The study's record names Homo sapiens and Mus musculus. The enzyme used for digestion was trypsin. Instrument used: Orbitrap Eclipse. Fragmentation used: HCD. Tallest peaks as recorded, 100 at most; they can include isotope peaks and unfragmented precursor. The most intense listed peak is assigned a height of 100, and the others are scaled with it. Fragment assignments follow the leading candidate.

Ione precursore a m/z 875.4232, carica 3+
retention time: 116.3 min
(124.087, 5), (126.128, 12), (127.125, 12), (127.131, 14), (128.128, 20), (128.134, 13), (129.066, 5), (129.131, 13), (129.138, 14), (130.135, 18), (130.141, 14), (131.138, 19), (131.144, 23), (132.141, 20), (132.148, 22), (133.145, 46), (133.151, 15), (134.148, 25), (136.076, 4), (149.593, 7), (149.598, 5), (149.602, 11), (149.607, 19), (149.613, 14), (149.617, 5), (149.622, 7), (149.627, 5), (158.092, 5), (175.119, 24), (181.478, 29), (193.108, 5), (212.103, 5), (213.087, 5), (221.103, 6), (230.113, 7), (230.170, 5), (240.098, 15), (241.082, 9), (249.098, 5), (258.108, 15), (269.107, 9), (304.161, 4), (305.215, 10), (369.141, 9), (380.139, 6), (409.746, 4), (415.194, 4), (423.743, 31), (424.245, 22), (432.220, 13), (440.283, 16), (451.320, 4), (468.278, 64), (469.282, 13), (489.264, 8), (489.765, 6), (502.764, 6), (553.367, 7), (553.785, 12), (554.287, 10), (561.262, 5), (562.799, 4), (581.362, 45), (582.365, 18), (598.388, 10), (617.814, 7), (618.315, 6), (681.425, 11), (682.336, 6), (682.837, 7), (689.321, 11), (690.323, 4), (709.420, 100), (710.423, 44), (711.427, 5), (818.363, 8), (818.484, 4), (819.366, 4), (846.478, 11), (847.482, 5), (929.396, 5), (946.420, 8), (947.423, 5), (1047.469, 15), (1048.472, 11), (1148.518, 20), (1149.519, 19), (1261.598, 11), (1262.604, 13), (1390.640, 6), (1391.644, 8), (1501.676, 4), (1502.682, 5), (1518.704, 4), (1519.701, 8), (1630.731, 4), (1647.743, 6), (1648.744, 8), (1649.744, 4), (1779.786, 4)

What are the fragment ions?
126.128: reporter; 127.125: reporter; 127.131: reporter; 128.128: reporter; 128.134: reporter; 129.131: reporter; 129.138: reporter; 130.135: reporter; 130.141: reporter; 131.138: reporter; 131.144: reporter; 132.141: reporter; 132.148: reporter; 133.145: reporter; 133.151: reporter; 134.148: reporter; 136.076: immonium Y; 158.092: y(1)-NH3; 175.119: y(1); 212.103: TQ-H2O internal; 230.113: TQ internal; 240.098: EQ-H2O internal; 258.108: EQ internal; 269.107: HM internal; 304.161: y(2); 305.215: whole tag; 415.194: y(3)-NH3; 423.743: b(4) 2+; 424.245: b(4) 2+ 13C; 432.220: y(3); 440.283: a(1); 468.278: b(1); 469.282: b(1) 13C; 489.264: b(5) 2+; 489.765: b(5) 2+ 13C; 553.367: a(2); 553.785: b(6) 2+; 554.287: b(6) 2+ 13C; 561.262: y(4); 581.362: b(2); 582.365: b(2) 13C; 617.814: b(7) 2+; 618.315: b(7) 2+ 13C; 681.425: a(3); 682.336: b(8) 2+; 682.837: b(8) 2+ 13C; 689.321: y(5); 690.323: y(5) 13C; 709.420: b(3); 710.423: b(3) 13C; 711.427: b(3) 13C2; 818.363: y(6); 818.484: a(4); 819.366: y(6) 13C; 846.478: b(4); 847.482: b(4) 13C; 929.396: y(7)-NH3; 946.420: y(7); 947.423: y(7) 13C; 1047.469: y(8); 1048.472: y(8) 13C; 1148.518: y(9); 1149.519: y(9) 13C; 1261.598: y(10); 1262.604: y(10) 13C; 1390.640: y(11); 1391.644: y(11) 13C; 1501.676: y(12)-NH3; 1502.682: y(12)-NH3 13C; 1518.704: y(12); 1630.731: y(13)-NH3; 1647.743: y(13); 1648.744: y(13) 13C; 1649.744: y(13) 13C2

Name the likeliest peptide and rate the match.
(tmtpro)-YIQHMEQELTTQEQEQER, probability 99%